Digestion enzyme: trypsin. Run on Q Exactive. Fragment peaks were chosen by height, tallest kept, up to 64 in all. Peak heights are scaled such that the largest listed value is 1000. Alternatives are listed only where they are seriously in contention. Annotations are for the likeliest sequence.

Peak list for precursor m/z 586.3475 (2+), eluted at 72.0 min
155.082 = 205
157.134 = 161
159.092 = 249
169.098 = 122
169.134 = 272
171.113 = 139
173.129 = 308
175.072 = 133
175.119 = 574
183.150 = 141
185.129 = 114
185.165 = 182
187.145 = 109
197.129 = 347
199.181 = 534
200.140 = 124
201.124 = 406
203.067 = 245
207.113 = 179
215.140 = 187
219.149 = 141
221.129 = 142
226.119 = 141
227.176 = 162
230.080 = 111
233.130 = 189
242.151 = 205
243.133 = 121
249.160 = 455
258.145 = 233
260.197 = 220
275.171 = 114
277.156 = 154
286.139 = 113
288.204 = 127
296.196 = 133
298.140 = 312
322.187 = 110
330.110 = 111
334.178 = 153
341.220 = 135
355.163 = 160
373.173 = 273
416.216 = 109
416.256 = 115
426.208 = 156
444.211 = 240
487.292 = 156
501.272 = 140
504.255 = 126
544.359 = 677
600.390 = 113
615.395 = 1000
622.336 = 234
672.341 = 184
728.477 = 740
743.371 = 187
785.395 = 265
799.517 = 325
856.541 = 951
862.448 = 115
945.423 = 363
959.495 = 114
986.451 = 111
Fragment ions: y5 (544.36), y6 (615.40), y7 (728.48), y8 (799.52), y9 (856.54), b2 (203.07), b4 (373.17), b5 (444.21), b3-H2O (298.14), b4-H2O (355.16), a2 (175.07), a5 (416.22), int(LGA) (242.15), int(SLG) (258.15)
Possible peptides:
  DSLGALAGAIRK: 99%
Formula: C50H90N16O16 | Monoisotopic mass: 1170.6721 Da | Precursor mass error: +7.1 ppm | Share of listed intensity explained: 37% | Bonds covered: 6 of 11 | Neutral mass: 1170.680 Da | Order not fixed by the main ion series: D1-S2, G8-K12